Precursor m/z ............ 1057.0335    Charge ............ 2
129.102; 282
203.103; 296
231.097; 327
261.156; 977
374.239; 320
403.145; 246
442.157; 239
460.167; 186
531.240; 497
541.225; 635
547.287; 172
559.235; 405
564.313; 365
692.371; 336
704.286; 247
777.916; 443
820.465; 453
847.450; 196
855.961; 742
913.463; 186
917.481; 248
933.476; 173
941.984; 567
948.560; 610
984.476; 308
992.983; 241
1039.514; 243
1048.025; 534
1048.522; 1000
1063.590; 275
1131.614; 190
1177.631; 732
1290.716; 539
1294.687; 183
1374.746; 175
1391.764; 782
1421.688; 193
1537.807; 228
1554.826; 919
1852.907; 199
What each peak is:
y2: 261.156
y3: 374.239
y4: 564.313
y5: 692.371
y6: 820.465
y7: 948.560
y8: 1063.590
y9: 1177.631
y10: 1290.716
y11: 1391.764
y12: 1554.826
y12^2: 777.916
y14^2: 855.961
y16^2: 941.984
b2: 231.097
b4: 403.145
b5: 460.167
b6: 559.235
b13: 1421.688
b16: 1852.907
y1-H2O: 129.102
y4-NH3: 547.287
y11-NH3: 1374.746
y12-NH3: 1537.807
y14-NH3^2: 847.450
y16-NH3^2: 933.476
b5-H2O: 442.157
b6-H2O: 541.225
b7-H2O: 704.286
a2: 203.103
a6: 531.240
precursor-H2O^2: 1048.025
precursor-NH3^2: 1048.522
Putative IDs:
* TEGDGVYTLNDKKQW[Trp->Kynurenin]INK [very likely, 90%]
Elemental formula: C92H145N25O32 | Calculated monoisotopic mass: 2112.0487 Da | Share of listed intensity explained: 90% | Backbone bonds with an ion: 14 of 17 | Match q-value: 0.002 | Neutral mass: 2112.052 Da | Residues whose order the peaks leave open: T1-E2, G3-D4, N17-K18

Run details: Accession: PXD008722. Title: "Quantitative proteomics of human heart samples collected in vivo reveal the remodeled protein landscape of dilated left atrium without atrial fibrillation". The sample derives from Homo sapiens. The sample: material: right atrium biopsy; clinical group: mitral valve regurgitation; fraction: 11. Digestion protease: trypsin. Instrument: Q Exactive; fragmentation: HCD.